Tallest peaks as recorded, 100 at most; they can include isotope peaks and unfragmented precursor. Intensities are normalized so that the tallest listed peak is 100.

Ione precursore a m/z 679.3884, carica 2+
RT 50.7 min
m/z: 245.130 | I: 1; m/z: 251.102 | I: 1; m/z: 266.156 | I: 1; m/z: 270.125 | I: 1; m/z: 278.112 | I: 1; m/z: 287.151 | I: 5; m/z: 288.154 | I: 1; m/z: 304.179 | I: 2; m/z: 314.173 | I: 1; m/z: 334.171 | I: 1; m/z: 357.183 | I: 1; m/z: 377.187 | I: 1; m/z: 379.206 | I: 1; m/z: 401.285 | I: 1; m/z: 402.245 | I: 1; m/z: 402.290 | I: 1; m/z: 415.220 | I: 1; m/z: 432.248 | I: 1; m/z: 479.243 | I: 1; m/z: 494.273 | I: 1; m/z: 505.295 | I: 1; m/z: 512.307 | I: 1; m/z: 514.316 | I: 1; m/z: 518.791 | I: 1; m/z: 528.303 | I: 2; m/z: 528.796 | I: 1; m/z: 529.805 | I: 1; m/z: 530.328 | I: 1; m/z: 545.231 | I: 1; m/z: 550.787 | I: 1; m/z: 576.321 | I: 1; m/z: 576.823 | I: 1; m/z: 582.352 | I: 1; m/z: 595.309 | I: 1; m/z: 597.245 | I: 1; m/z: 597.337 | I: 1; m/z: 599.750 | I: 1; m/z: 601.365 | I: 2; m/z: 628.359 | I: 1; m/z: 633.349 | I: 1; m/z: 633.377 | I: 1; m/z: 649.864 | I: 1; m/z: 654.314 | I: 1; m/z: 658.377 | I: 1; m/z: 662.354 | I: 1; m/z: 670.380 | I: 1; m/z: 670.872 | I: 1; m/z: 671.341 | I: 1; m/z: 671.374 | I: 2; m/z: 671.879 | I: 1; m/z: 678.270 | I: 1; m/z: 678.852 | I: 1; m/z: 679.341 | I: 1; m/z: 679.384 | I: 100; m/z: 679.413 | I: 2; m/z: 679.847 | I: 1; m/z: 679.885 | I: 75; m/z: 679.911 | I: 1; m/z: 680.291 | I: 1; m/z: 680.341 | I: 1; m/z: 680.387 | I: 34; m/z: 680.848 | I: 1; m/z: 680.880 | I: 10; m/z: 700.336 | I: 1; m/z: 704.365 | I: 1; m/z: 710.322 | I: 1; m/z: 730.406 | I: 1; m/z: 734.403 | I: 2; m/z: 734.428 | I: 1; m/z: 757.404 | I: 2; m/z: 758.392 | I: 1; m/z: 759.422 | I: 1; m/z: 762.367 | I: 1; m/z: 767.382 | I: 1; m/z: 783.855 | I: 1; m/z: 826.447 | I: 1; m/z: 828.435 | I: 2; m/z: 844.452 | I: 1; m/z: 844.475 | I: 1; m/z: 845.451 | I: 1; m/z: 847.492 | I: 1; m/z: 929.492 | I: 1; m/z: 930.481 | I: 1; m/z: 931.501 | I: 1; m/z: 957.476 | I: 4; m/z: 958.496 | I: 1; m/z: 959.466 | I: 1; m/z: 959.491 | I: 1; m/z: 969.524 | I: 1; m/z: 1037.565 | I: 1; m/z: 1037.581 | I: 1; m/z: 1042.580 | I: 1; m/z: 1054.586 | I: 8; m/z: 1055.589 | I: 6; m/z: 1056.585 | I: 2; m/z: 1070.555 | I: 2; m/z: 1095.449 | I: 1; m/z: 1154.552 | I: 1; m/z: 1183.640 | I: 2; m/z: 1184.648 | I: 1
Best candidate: FRPLNEAEILR (confident, 99%)
Calculated mass: 1356.7514 Da | Precursor mass error: +8.0 ppm | Intensity explained: 72% | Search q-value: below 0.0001 | Order taken from the database: F1-R2, P3-L4
Annotation: 401.285 is y3; 530.328 is y4; 601.365 is y5; 730.406 is y6; 844.452 is y7; 1054.586 is y9; 304.179 is b2; 514.316 is b4; 628.359 is b5; 757.404 is b6; 379.206 is b6^2+; 828.435 is b7; 957.476 is b8; 479.243 is b8^2+; 1070.555 is b9; 1183.640 is b10; 826.447 is y7-18; 1037.565 is y9-17; 518.791 is y9-18^2+; 597.337 is y10-17^2+; 287.151 is b2-17; 670.380 is precursor-18^2+; 670.872 is precursor-17^2+; 679.384 is precursor^2+; 314.173 is int. AEI; 288.154 is b2-17 M+1; 671.374 is precursor-17^2+ M+1; 671.879 is precursor-17^2+ M+2; 679.885 is precursor^2+ M+1; 845.451 is y7 M+1; 1055.589 is y9 M+1; 1056.585 is y9 M+2; 1184.648 is b10 M+1

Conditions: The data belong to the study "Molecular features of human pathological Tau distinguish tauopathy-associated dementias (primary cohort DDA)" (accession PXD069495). organism=Homo sapiens. Pathological Tau was isolated from post-mortem brains of people with different tauopathies (Alzheimer disease, familial AD, chronic traumatic encephalopathy, corticobasal degeneration, Pick's disease, progressive supranuclear palsy, dementia with Lewy bodies) and healthy controls to map disease-specific post-translational modifications. This subset holds data-dependent acquisition runs of sarkosyl-insoluble Tau fractions from Alzheimer disease and chronic traumatic encephalopathy cases. Peptides were produced with trypsin as the protease. Data acquired on timsTOF Pro.